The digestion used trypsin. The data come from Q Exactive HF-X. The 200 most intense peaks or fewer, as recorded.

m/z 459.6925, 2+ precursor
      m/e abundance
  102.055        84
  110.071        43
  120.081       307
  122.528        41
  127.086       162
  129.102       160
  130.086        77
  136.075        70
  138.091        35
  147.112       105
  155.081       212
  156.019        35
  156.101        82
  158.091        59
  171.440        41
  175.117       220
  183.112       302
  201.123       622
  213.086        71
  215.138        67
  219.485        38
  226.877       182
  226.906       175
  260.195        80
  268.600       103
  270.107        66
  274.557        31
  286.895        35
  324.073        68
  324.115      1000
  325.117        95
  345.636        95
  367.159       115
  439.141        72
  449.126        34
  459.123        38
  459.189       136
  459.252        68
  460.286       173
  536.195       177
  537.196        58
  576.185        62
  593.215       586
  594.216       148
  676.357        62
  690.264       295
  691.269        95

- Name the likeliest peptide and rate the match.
  EVPGPDC(+45.99)R [0.99]

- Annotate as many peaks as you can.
  102.06: a(1)
127.09: internal PG-CO
155.08: internal PG
158.09: y(1)-NH3
175.12: y(1)
201.12: a(2)
213.09: internal PD
268.60: y(4)++
270.11: internal GPD
324.12: y(2)
325.12: y(2) M+1
345.64: y(6)++
367.16: internal PGPD
439.14: y(3)
536.20: y(4)
537.20: y(4) M+1
576.19: y(5)-NH3
593.22: y(5)
594.22: y(5) M+1
690.26: y(6)
691.27: y(6) M+1

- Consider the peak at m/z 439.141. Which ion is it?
  What appears at m/z 439.141 is y(3), namely the last 3 residues (DCR), charge 1+.

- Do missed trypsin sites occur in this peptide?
  No site was missed.

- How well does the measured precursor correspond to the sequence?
  The m/z should be 459.6940 in theory, so the error is -3.3 ppm.